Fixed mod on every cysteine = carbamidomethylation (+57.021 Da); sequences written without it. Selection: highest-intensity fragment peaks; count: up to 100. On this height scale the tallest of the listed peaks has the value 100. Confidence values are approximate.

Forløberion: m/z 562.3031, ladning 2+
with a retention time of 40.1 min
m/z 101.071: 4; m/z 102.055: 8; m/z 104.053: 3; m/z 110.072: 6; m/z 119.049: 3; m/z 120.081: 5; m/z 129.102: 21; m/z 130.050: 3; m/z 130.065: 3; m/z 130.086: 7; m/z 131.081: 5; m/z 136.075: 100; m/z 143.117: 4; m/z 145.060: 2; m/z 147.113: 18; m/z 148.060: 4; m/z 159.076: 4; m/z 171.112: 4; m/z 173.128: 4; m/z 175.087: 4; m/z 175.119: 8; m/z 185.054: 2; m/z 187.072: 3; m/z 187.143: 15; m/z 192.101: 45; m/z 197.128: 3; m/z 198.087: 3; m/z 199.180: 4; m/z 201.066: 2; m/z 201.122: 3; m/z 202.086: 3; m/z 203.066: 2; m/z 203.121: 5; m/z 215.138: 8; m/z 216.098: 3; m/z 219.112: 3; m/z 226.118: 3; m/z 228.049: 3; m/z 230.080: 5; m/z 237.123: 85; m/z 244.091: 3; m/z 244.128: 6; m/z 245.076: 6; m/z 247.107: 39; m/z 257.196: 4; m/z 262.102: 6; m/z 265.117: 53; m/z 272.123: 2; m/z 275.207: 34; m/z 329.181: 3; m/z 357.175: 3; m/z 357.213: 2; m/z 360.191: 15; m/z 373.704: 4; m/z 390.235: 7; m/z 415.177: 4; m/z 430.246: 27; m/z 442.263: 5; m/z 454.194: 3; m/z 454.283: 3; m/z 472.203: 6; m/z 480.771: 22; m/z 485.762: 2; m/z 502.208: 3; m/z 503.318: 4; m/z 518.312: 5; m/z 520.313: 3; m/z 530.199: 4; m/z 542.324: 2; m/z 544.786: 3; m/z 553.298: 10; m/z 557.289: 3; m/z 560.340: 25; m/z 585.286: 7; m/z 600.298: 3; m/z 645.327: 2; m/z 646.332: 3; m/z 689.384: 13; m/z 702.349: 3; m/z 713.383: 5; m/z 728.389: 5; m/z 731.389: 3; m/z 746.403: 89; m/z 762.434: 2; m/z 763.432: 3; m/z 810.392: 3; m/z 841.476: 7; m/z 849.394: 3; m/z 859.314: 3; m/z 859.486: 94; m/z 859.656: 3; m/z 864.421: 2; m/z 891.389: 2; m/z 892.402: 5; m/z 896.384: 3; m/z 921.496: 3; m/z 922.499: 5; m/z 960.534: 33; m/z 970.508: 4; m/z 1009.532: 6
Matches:
1. YTLGEGLDKK | very high, 99%
Monoisotopic mass: 1122.5921 Da
Error: -0.4 ppm
Intensity explained: 74%
Backbone bonds with an ion: 9 of 9
Source protein: Elongation factor Ts, mitochondrial (EFTS, A0A176WAV9)
Neutral mass: 1122.592 Da
Stretches of unproven order: none
Fragment annotation:
147.113 y1
275.207 y2
390.235 y3
503.318 y4
560.340 y5
689.384 y6
746.403 y7
373.704 y7²⁺
859.486 y8
430.246 y8²⁺
960.534 y9
480.771 y9²⁺
265.117 b2
849.394 b8
129.102 y1-H2O
130.086 y1-NH3
257.196 y2-H2O
542.324 y5-H2O
728.389 y7-H2O
841.476 y8-H2O
247.107 b2-H2O
360.191 b3-H2O
237.123 a2
553.298 precursor-H2O²⁺
143.117 int(LG-CO)
159.076 int(GE-CO)
171.112 int(LG)
187.072 int(GE)
187.143 int(TL-CO)
197.128 int(TL-H2O)
215.138 int(TL)
244.091 int(GEG)
244.128 int(DK)
357.175 int(LGEG)
357.213 int(LDK)
102.055 E immonium
136.075 Y immonium

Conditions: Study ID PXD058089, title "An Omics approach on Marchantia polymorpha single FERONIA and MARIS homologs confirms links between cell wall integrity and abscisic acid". organism=Marchantia polymorpha. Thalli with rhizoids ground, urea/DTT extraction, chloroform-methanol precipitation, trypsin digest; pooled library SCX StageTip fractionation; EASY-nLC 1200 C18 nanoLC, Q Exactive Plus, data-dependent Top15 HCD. The protease here was trypsin. Instrument: Q Exactive Plus; fragmentation: HCD.